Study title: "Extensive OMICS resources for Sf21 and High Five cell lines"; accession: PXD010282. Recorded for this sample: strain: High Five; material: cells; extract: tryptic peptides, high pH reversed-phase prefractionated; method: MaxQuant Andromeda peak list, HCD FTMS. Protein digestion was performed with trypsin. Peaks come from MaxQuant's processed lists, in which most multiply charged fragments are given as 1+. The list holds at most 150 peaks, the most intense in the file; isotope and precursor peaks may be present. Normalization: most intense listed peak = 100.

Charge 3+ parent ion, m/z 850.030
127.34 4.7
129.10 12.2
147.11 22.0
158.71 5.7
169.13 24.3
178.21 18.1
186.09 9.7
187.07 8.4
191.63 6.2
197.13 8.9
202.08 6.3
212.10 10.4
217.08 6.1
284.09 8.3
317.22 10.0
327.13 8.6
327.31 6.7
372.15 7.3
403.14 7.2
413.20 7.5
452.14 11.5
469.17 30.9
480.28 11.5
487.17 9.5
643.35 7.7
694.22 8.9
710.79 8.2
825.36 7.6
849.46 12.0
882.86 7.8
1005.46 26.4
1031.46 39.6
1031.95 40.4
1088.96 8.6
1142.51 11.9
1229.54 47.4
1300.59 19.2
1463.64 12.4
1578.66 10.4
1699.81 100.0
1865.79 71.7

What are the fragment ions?
1865.79 y16+, 1229.54 y10+, 1031.46 y18++, 469.17 b5-H2O+, 1005.46 y8+, 169.13 internal PV-CO, 147.11 y1+, 1300.59 y11+, 1463.64 y12+, 129.10 y1-H2O+, 1142.51 y9+, 480.28 y4+, 1578.66 y13+, 317.22 y3+, 186.09 internal AN, 487.17 b5+, 197.13 internal PV, 1088.96 y19++, 327.13 internal YY, 187.07 b2+, 882.86 y15++, 643.35 y5+, 825.36 y14++, 413.20 internal DPVT, 372.15 b4+, 403.14 internal TDAD, 217.08 internal TD

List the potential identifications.
EGANDPVTDADYASHC(+57.02)AMYYGLK (99%)

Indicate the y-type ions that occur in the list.
y1, y3, y4, y5, y8, y9, y10, y11, y12, y13, y14, y15, y16, y18 and y19.

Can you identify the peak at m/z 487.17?
That's b5+ at m/z 487.17, in other words the first 5 residues (EGAND), charge 1+.

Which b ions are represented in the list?
b2, b4 and b5.